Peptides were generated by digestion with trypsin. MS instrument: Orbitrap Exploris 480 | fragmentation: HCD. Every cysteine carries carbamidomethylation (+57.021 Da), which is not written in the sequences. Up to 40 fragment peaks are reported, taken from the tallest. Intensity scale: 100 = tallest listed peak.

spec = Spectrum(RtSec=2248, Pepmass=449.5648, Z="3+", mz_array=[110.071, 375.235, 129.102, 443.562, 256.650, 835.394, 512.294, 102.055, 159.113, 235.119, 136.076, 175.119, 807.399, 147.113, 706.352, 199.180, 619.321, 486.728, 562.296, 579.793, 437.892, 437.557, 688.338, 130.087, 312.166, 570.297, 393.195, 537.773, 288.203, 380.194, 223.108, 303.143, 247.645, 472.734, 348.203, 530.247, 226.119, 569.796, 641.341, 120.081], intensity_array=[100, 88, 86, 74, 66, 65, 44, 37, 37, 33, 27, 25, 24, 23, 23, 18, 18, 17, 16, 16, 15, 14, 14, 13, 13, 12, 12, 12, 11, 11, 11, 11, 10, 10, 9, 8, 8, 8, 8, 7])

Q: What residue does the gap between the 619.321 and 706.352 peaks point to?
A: Delta = 87.031; match: serine (S) (residue mass 87.032).

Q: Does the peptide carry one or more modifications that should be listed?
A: No modification to report.

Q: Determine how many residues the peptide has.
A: It has 11 residues.

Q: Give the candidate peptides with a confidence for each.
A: YRLEGSEHSIR (confidence 0.99)

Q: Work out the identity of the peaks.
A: 175.119: y1; 288.203: y2; 375.235: y3; 512.294: y4; 256.650: y4^2; 641.341: y5; 393.195: y7^2; 562.296: b4; 619.321: b5; 706.352: b6; 835.394: b7; 486.728: b8^2; 530.247: b9^2; 247.645: y4-18^2; 312.166: y5-18^2; 303.143: b2-17; 688.338: b6-18; 807.399: a7; 443.562: precursor-18^3; 102.055: E immonium; 110.071: H immonium; 136.076: Y immonium

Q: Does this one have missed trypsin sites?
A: The enzyme failed to cut after R2, giving a count of 1.

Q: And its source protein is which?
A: Outer membrane efflux protein BepC (bepC, A0A6N2X8G1, Bacteroides intestinalis), residues 267 to 277 (other genes whose proteins hold it: 3).

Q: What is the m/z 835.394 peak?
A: mz=835.394; ion=b7; description=the first 7 residues (YRLEGSE), charge 1+